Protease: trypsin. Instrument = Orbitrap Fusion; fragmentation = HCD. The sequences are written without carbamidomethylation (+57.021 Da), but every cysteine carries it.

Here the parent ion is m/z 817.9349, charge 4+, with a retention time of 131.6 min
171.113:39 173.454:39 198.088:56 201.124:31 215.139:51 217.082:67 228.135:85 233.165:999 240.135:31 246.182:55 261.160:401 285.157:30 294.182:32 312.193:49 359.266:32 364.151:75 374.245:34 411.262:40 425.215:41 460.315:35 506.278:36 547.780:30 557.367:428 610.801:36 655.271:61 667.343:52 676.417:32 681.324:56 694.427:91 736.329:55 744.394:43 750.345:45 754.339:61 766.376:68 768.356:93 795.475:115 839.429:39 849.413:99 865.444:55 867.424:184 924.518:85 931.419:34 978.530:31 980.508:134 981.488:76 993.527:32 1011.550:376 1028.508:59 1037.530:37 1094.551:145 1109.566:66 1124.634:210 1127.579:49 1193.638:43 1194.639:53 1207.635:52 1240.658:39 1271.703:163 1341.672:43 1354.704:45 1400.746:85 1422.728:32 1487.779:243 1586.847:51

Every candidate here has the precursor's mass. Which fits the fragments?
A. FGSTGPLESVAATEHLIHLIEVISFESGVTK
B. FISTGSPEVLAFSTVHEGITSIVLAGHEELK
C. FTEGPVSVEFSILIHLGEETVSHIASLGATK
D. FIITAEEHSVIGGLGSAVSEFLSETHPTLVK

It's D: FIITAEEHSVIGGLGSAVSEFLSETHPTLVK.

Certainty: secure, 99%
Peaks accounted for:
IG internal: 171.11
LS internal: 201.12
IT internal: 215.14
SE internal: 217.08
IGG internal: 228.14
a2+: 233.17
y2+: 246.18
b2+: 261.16
GGLG internal: 285.16
PTL-H2O internal: 294.18
PTL internal: 312.19
y3+: 359.27
SEF internal: 364.15
b3+: 374.25
PTLV internal: 411.26
y4+: 460.32
y9++: 506.28
y5+: 557.37
y6-H2O+: 676.42
y6+: 694.43
y13++: 744.39
y7+: 795.48
y8+: 924.52
y9+: 1011.55
b9+: 1028.51
b10-H2O+: 1109.57
y10+: 1124.63
b10+: 1127.58
b11+: 1240.66
y11+: 1271.70
b13+: 1354.70
y12+: 1400.75
y13+: 1487.78
y14+: 1586.85